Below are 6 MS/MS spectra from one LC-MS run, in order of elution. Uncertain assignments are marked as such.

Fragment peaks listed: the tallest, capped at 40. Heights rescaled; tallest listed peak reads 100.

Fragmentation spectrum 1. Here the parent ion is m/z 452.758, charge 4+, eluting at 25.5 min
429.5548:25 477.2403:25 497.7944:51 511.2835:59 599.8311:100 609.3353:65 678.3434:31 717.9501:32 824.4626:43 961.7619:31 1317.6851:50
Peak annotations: 497.79 = y9²⁺, 511.28 = b5, 599.83 = y11²⁺, 609.34 = y5, 824.46 = y7
Peptide call: DKPVAVGFGISKPEHVK, 0.90
Modifications: none; Chemical formula: C83H134N22O23; Bonds covered: 5 of 16

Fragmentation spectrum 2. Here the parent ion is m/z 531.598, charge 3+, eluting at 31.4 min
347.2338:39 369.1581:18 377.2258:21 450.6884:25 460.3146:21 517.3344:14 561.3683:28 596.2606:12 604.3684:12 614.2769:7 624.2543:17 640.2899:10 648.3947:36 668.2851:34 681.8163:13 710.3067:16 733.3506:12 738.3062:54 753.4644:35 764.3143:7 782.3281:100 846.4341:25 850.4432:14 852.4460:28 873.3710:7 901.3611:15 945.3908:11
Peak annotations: 347.23 = y3, 460.31 = y4, 561.37 = y5, 640.29 = y11²⁺, 648.39 = y6, 668.29 = b6, 681.82 = y12-H2O²⁺, 764.31 = b7-H2O, 782.33 = b7, 945.39 = b8
Peptide call: IVTSNENYSTILSK with an aluminium ion in place of three protons (+23.958 Da) (unlocalised), 0.90

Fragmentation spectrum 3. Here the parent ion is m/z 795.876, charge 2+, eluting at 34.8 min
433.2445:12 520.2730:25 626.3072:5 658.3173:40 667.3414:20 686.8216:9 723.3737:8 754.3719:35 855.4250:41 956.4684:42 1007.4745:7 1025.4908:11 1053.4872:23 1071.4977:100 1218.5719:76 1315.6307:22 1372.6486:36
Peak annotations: 433.24 = y4, 520.27 = y5, 658.32 = y12²⁺, 667.34 = y6, 686.82 = y13²⁺, 754.37 = y7, 855.43 = y8, 956.47 = y9, 1053.49 = b10-H2O, 1071.50 = b10, 1218.57 = y11, 1315.63 = y12, 1372.65 = y13
Peptide call: FAGPFS[Formyl]TTSFSTNAK, 0.90
Modifications: formylation on S6; Chemical formula: C72H103N17O24; Bonds covered: 9 of 14

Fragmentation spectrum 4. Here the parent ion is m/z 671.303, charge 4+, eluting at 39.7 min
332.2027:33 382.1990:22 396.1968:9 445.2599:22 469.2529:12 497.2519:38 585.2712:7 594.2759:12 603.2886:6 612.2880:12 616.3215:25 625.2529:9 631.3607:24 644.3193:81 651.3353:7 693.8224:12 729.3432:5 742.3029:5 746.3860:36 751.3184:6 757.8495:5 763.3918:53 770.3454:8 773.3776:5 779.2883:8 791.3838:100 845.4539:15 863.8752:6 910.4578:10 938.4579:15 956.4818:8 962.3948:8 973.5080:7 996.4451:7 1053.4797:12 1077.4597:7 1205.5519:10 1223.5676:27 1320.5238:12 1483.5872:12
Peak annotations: 396.20 = b7²⁺, 469.25 = a5, 497.25 = b5, 603.29 = y10-H2O²⁺, 612.29 = y10²⁺, 616.32 = a6, 631.36 = y5, 644.32 = b6, 693.82 = y11²⁺, 729.34 = y12²⁺, 746.39 = y6, 757.85 = y13²⁺, 763.39 = a7, 770.35 = b14-NH3²⁺, 773.38 = b7-H2O, 791.38 = b7, 845.45 = y7, 863.88 = y15-H2O²⁺, 910.46 = a8, 938.46 = b8, 956.48 = y8-NH3, 973.51 = y8, 1053.48 = b9, 1205.55 = y10-H2O, 1223.57 = y10
Peptide call: GGRPEFFFDDGAYPEQVDWIGQK + an aluminium ion in place of three protons (+23.958 Da) (site open), 0.90

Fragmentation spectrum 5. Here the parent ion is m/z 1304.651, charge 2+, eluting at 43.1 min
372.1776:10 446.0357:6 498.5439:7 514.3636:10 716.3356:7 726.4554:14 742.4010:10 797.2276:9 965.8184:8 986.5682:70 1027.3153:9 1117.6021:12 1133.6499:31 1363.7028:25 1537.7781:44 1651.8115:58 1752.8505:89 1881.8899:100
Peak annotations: 372.18 = IEE internal, 514.36 = y4, 726.46 = y6, 986.57 = y8, 1133.65 = y9, 1363.70 = y11, 1537.78 = y12, 1651.81 = y13, 1752.85 = y14, 1881.89 = y15
Peptide call: LIEEELETNC[Propionamide]TEFPYPDLLIR, 0.40

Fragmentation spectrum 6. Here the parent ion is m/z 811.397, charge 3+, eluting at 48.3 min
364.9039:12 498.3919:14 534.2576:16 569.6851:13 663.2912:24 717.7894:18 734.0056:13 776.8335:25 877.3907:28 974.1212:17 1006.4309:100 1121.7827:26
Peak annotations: 534.26 = y4, 663.29 = y5, 877.39 = y7, 1006.43 = y8
Peptide call: TGEIGSALLAAEEAIEDVEETER, 0.60

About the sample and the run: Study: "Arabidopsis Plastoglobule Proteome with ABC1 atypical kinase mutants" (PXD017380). Origin (species): Arabidopsis thaliana. The sample: strain: Col-0; time: 2.5 weeks growth; medium: soil, 16 hour photoperiod. The enzyme used for digestion was trypsin. The mass spectrometer used for acquisition was Q Exactive.